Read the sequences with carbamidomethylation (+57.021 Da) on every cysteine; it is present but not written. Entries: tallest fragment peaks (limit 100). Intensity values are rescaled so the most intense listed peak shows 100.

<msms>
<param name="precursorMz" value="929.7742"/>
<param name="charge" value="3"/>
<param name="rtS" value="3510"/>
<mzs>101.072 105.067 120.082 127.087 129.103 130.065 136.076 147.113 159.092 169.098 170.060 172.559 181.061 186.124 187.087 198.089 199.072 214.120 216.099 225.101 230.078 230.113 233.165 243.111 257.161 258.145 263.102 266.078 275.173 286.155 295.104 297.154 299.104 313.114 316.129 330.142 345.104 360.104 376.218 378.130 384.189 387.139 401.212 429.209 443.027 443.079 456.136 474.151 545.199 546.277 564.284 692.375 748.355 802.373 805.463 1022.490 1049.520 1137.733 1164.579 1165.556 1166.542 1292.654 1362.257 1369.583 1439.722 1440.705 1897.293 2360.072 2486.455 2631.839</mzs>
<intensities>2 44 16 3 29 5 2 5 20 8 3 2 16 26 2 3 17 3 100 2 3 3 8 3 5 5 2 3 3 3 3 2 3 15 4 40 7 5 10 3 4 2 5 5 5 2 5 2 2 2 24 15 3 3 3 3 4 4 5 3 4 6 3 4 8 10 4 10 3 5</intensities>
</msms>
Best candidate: SQNVWENDDFIFKDDEIKGMTQK
Confidence: 0.99
Monoisotopic mass: 2786.2858 Da | Error: +5.4 ppm | Matched intensity: 68% | From protein: Leucine-rich repeat domain-containing protein (FUT82_03380, A0A0B7GWD2) | Position in protein: 2-24 | Precursor neutral mass: 2786.301 Da | Order not fixed by the main ion series: S1-Q2, W5-E6, N7-I11, K13-D14, D15-E16, G19-M20
Assignments: 216.10 is b2; 330.14 is b3; 129.10 is y1-H2O; 186.12 is internal KG; 564.28 is y5; 159.09 is imm. W; 199.07 is b2-NH3; 120.08 is imm. F; 692.38 is y6; 313.11 is b3-NH3; 376.22 is y3; 1439.72 is y12; 345.10 is internal NDD; 1292.65 is y11; 258.15 is y2-NH3; 429.21 is b4; 360.10 is internal DDE; 147.11 is y1; 257.16 is y2-H2O; 316.13 is internal WE; 1049.52 is y9; 378.13 is internal DDF; 286.16 is internal VW; 1022.49 is y17^2+; 214.12 is internal NV; 230.11 is internal TQ; 198.09 is b2-H2O; 230.08 is internal ND; 243.11 is internal QN; 275.17 is y2; 805.46 is y7; 545.20 is internal WEND; 474.15 is internal ENDD; 101.07 is imm. Q; 546.28 is y5-H2O; 263.10 is internal DF

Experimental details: The sample: material: cell pellet. Enzyme used for proteolysis: trypsin. The experiment used Q Exactive as its mass spectrometer.